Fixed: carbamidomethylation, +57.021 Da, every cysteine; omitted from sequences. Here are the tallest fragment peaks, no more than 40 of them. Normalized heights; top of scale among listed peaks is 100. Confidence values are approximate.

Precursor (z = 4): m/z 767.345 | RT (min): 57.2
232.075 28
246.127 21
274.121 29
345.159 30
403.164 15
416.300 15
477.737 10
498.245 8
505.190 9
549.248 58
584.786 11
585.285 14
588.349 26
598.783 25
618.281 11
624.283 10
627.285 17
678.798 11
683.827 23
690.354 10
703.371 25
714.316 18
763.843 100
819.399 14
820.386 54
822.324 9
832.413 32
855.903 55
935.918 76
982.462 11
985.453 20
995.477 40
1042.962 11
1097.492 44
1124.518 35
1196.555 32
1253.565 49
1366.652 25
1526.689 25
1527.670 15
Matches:
  FK[+114.0429]KGDEYDVCAICLEEYEDGDKLR 45%
  FKK[+114.0429]GDEYDVCAICLEEYEDGDKLR 45%
Protein's organism: Mus musculus | Measured neutral mass: 3065.351 Da
Ions assigned (best match): y12(2+) 763.843; y15(2+) 935.918; b8(2+) 549.248; y14(2+) 855.903; y13(2+) 820.386; y10 1253.565; b8 1097.492; y8 995.477; y9 1124.518; y7 832.413; b9 1196.555; internal-CAI 345.159; internal-IC 274.121; internal-CA 232.075; y5 588.349; y12 1526.689; y11 1366.652; b9(2+) 598.783; y6 703.371; y11(2+) 683.827; internal-IC-CO 246.127; y16(2+) 985.453; b11(2+) 714.316; y10(2+) 627.285; internal-CLE 403.164; y3 416.300; b6 819.399; b10(2+) 678.798; y10-H2O(2+) 618.281; y17(2+) 1042.962; b7 982.462; y15(3+) 624.283; b5 690.354; internal-CAIC 505.190; y8(2+) 498.245

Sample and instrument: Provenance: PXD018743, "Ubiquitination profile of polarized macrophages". Origin (species): Mus musculus. Experimental condition: material: macrophages; treatment: lipopolysaccharide; extract: K-ε-GG ubiquitin remnant peptide enrichment. Digestion: trypsin. Instrument: Q Exactive (fragmentation by HCD).